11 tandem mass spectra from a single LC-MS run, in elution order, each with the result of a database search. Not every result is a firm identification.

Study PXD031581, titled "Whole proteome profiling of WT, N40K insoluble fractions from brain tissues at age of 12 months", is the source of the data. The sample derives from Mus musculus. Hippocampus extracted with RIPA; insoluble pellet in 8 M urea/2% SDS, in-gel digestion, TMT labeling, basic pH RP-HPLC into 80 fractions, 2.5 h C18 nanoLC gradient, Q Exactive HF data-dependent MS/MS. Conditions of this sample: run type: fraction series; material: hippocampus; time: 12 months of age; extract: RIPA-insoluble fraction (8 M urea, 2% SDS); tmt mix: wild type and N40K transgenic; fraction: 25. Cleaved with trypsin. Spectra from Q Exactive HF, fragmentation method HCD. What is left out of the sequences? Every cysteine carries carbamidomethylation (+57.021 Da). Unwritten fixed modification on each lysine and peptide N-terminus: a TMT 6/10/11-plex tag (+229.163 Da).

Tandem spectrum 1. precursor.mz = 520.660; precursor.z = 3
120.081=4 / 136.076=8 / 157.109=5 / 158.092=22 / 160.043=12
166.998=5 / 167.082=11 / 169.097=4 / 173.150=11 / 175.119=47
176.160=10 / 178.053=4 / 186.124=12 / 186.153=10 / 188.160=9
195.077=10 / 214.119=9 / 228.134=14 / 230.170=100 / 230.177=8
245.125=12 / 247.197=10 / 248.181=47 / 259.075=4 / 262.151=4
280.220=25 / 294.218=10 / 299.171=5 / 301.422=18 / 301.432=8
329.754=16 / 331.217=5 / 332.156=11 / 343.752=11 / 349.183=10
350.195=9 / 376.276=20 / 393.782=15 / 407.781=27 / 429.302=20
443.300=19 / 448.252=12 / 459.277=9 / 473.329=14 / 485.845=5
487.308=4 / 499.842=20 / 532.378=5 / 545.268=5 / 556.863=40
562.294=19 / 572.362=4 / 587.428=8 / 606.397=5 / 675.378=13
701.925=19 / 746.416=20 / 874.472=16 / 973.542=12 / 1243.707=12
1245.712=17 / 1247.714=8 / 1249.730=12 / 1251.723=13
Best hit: KVQAINVSSR
P(correct): 99%
Next best: n/a
Molecular formula: C62[13C]8H124N18[15N]2O19; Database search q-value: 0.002
Ions assigned: y1-H2O (157.109) | y1-NH3 (158.092) | y1 (175.119) | whole tag (230.170) | y2-NH3 (245.125) | y2 (262.151) | b1²⁺ (294.218) | internal VQA (299.171) | y3-NH3 (332.156) | b2²⁺ (343.752) | y3 (349.183) | b3²⁺ (407.781) | b4²⁺ (443.300) | y4 (448.252) | b5²⁺ (499.842) | y5-NH3 (545.268) | b6²⁺ (556.863) | y5 (562.294) | b1 (587.428) | b7²⁺ (606.397) | y6 (675.378) | y7 (746.416) | y8 (874.472) | y9 (973.542)

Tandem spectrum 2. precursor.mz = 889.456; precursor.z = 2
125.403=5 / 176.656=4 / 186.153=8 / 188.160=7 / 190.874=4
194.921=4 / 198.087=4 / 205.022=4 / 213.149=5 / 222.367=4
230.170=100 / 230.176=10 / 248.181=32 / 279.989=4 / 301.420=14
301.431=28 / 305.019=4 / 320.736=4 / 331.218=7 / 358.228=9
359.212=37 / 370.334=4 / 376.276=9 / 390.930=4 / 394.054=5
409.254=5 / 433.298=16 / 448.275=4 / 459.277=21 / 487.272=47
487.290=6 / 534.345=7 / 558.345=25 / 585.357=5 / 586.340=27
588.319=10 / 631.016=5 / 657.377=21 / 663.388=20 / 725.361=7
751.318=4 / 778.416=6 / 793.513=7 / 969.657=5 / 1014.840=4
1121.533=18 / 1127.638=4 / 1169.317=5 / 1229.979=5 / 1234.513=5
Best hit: Q(deam)QVAPMDDETGK
P(correct): 80%
Next best: QQ(deam)VAPMDDETGK, probability 20%
Same sequence; the site is what is uncertain.
Ions assigned, assuming the first: whole tag (230.170) | a1 (331.218) | b1 (359.212) | y1 (376.276) | y2 (433.298) | a2 (459.277) | b2 (487.272) | y3 (534.345) | a3 (558.345) | b3 (586.340) | b4 (657.377) | y4 (663.388) | y5 (778.416) | y8 (1121.533)

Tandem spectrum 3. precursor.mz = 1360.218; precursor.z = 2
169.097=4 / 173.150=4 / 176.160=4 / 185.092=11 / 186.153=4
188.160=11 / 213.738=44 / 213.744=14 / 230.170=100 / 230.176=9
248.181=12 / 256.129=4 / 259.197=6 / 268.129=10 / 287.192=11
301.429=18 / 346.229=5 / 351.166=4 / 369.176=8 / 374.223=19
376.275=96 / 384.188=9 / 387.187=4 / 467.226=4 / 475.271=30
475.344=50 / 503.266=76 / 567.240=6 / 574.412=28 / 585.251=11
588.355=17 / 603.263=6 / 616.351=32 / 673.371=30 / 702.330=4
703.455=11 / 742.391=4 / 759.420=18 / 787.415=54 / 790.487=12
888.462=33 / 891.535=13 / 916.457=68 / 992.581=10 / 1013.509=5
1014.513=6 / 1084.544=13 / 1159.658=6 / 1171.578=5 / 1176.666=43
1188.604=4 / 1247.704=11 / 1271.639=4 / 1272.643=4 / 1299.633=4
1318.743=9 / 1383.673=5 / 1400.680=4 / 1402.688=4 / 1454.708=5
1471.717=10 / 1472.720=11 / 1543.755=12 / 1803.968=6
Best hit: GSELGNEPASQTAAPSTTSEVVK picked at isotope +1
P(correct): 99%
Next best: n/a
Molecular formula: C109[13C]8H194N28[15N]2O43; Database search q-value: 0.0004
Ions assigned: internal PA (169.097) | internal PS (185.092) | whole tag (230.170) | internal PAS (256.129) | a1 (259.197) | b1 (287.192) | a2 (346.229) | b2 (374.223) | y1 (376.275) | internal PASQ (384.188) | internal SELG (387.187) | a3 (475.271) | y2 (475.344) | b3 (503.266) | y3 (574.412) | a4 (588.355) | internal PSTTSE (603.263) | b4 (616.351) | b5 (673.371) | y4 (703.455) | a6 (759.420) | b6 (787.415) | y5 (790.487) | a7 (888.462) | y6 (891.535) | b7 (916.457) | y7 (992.581) | b8 (1013.509) | b8 M+1 (1014.513) | b9 (1084.544) | b10 (1171.578) | y9 (1176.666) | y10 (1247.704) | a11 (1271.639) | a11 M+1 (1272.643) | b11 (1299.633) | y11 (1318.743) | b12 (1400.680) | b13 (1471.717) | b13 M+1 (1472.720)

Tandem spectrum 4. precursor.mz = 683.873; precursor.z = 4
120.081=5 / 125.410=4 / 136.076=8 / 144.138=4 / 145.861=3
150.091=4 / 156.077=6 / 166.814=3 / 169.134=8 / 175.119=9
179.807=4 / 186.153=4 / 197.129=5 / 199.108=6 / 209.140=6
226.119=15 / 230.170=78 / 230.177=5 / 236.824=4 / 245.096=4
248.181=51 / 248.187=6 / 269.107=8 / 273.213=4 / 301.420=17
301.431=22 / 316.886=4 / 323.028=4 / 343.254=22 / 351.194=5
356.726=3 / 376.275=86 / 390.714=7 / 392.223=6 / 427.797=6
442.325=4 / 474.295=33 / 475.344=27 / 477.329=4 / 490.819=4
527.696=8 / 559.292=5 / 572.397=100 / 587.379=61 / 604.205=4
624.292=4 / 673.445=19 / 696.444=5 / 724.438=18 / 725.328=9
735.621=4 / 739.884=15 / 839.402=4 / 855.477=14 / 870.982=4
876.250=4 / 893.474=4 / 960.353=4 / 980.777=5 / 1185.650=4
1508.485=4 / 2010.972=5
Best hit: LMLHMHVDRDPQ(deam)EQVTPVK
P(correct): 40%
Next best: LMLHMHVDRDPQEQ(deam)VTPVK, probability 35%; LMLHMHVDRDPQEQVTPVK picked at isotope +1, probability 15%
The extra dalton could be deamidation or an isotope peak.
Ions assigned, assuming the first: internal PV-CO (169.134) | internal PV (197.129) | internal TP (199.108) | whole tag (230.170) | internal HM (269.107) | b1 (343.254) | y1 (376.275) | b2 (474.295) | y2 (475.344) | y3 (572.397) | b3 (587.379) | y4 (673.445) | a4 (696.444) | b4 (724.438) | b5 (855.477)

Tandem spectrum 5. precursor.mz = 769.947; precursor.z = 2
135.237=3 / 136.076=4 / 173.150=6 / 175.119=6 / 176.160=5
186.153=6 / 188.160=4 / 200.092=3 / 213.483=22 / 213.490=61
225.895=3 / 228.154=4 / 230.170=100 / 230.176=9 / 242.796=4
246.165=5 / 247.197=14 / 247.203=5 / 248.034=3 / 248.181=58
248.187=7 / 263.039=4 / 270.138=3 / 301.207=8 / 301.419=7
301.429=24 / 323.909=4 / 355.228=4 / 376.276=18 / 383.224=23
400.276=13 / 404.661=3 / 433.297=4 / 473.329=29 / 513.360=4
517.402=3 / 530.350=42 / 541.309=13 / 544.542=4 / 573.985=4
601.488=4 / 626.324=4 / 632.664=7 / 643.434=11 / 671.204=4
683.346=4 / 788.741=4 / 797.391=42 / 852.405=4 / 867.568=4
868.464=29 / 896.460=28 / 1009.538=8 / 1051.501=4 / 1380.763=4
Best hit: H(ox)WGGNVLGPK
P(correct): 70%
Next best: n/a
Ions assigned: whole tag (230.170) | a1 (355.228) | y1 (376.276) | b1 (383.224) | y2 (473.329) | y3 (530.350) | a2 (541.309) | b3 (626.324) | y4 (643.434) | b4 (683.346) | b5 (797.391) | a6 (868.464) | b6 (896.460) | b7 (1009.538)

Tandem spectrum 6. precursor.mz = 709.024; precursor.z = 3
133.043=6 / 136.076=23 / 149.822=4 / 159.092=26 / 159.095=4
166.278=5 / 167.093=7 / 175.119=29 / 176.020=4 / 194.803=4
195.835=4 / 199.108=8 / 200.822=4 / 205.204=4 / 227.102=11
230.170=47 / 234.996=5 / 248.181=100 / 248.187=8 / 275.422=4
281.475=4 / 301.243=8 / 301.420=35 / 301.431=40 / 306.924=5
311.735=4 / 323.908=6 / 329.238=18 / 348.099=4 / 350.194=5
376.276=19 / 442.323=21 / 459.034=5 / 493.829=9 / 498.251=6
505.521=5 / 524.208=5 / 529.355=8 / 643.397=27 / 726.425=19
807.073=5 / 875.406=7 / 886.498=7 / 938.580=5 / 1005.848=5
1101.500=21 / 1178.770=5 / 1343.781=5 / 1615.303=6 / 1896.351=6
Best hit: VLSNWGHPEYTCLYR picked at isotope +1
P(correct): 99%
Next best: n/a
Molecular formula: C94[13C]4H143N24[15N]O26S; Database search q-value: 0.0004
Ions assigned: Imm-C(cam) (133.043) | Imm-Y (136.076) | Imm-W (159.092) | y1 (175.119) | whole tag (230.170) | a1 (301.243) | b1 (329.238) | b2 (442.323) | b3 (529.355) | b4 (643.397) | y6 (875.406) | b6 (886.498) | y8 (1101.500)

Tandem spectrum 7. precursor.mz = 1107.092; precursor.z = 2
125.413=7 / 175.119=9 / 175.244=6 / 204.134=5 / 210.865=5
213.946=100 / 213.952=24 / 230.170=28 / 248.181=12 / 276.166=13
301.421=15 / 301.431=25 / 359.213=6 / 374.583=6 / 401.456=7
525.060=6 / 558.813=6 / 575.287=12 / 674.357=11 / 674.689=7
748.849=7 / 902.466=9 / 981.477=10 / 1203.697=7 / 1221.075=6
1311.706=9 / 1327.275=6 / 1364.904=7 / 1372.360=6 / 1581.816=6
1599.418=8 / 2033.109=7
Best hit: ESEVLDLSIPPEAAATGQR picked at isotope +1
P(correct): 75%
Next best: ESEVLDLSIPPEAAATGQ(deam)R, probability 10%
The extra dalton could be deamidation or an isotope peak.
Ions assigned, assuming the first: y1 (175.119) | whole tag (230.170) | b1 (359.213) | b3 (575.287) | b4 (674.357) | b6 (902.466)

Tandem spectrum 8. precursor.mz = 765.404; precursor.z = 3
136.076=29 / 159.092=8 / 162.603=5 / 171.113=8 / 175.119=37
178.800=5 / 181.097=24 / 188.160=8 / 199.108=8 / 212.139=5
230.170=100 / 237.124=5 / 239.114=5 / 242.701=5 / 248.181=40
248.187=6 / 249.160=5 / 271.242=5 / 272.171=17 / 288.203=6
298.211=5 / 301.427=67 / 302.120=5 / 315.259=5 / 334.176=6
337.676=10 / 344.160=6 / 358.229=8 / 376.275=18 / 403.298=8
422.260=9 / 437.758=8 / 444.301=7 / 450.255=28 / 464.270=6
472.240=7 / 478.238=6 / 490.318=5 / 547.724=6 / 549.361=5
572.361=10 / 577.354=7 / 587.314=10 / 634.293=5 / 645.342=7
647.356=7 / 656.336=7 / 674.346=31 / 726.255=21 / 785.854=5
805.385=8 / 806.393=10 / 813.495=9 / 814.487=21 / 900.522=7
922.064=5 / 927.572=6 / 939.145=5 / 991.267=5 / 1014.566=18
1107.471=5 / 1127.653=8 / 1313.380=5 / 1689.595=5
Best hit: GYHSMPTYLNSLNNAILR picked at isotope +1
P(correct): 99%
Next best: n/a
Molecular formula: C99[13C]4H162N27[15N]O29S; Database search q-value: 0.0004
Ions assigned: Imm-Y (136.076) | y1 (175.119) | whole tag (230.170) | y2 (288.203) | internal AIL (298.211) | b4²⁺ (337.676) | a2 (422.260) | b2 (450.255) | b3 (587.314) | b4-H2O (656.336) | b4 (674.346) | b5 (805.385) | b5 M+1 (806.393) | y7 (813.495) | y8 (900.522) | y9 (1014.566) | y10 (1127.653)

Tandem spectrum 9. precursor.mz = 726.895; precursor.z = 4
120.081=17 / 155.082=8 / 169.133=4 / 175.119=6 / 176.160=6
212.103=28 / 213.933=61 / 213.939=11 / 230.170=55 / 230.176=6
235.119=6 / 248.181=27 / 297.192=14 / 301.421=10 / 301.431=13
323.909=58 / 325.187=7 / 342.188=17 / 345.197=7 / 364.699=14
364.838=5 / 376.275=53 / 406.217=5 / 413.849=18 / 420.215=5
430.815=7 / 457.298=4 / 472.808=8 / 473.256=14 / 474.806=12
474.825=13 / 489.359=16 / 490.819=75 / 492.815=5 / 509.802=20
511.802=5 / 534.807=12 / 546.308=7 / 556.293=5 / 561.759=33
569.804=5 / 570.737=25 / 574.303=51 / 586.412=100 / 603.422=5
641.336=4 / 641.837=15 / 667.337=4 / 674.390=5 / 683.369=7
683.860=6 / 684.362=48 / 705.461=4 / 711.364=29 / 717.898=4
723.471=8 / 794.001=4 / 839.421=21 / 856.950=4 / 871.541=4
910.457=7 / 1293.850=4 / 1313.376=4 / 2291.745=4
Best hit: DQTHQAPGGLSQMGPVSLFHPLK picked at isotope +1
P(correct): 85%
Next best: n/a
Molecular formula: C124[13C]8H209N33[15N]2O36S; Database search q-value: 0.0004
Ions assigned: Imm-F (120.081) | internal PGG (212.103) | whole tag (230.170) | internal PGGL (325.187) | b1 (345.197) | y1 (376.275) | b5²⁺ (420.215) | b2 (473.256) | y2 (489.359) | a3 (546.308) | b3-H2O (556.293) | b3 (574.303) | y3 (586.412) | a4 (683.369) | y4-H2O (705.461) | b4 (711.364) | y4 (723.471) | b5 (839.421) | b6 (910.457)

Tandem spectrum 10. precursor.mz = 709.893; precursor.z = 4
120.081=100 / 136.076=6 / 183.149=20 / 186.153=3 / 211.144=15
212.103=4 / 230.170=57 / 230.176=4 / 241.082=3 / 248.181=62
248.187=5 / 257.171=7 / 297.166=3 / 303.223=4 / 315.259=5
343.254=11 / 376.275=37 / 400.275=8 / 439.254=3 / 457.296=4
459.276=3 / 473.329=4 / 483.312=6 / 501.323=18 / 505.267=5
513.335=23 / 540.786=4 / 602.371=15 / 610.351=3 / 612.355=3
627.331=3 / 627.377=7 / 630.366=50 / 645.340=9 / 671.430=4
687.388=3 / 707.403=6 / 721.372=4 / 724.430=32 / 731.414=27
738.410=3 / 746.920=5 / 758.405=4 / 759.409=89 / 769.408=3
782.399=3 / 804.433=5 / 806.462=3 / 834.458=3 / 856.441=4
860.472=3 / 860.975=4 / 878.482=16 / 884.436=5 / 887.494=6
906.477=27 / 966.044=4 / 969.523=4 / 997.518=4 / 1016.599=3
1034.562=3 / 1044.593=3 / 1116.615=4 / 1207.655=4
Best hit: no reliable match

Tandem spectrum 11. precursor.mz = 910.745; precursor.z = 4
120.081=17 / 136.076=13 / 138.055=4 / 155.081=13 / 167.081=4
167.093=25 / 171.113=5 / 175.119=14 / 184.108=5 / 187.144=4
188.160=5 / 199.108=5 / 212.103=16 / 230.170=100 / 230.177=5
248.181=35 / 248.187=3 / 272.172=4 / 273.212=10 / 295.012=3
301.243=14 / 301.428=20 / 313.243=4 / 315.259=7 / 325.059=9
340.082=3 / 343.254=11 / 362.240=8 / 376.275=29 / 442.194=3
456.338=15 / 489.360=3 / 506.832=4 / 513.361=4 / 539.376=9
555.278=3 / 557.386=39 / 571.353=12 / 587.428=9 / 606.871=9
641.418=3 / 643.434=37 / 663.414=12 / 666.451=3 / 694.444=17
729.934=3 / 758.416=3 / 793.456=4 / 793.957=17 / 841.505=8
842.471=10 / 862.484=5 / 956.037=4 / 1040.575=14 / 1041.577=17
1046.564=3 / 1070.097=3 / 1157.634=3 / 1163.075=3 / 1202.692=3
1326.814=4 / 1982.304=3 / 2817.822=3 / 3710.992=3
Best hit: KPVTQEALMEHLTTCFPGVPTPSQEILR picked at isotope +2
P(correct): 90%
Next best: n/a
Molecular formula: C156[13C]8H267N39[15N]2O47S2; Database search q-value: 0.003
Ions assigned: Imm-F (120.081) | y1 (175.119) | whole tag (230.170) | b5²⁺ (506.832) | b6²⁺ (571.353) | b1 (587.428) | b7²⁺ (606.871) | b8²⁺ (663.414) | b10²⁺ (793.456) | b10²⁺ M+1 (793.957) | y7 (842.471) | y9 (1040.575) | y9 M+1 (1041.577)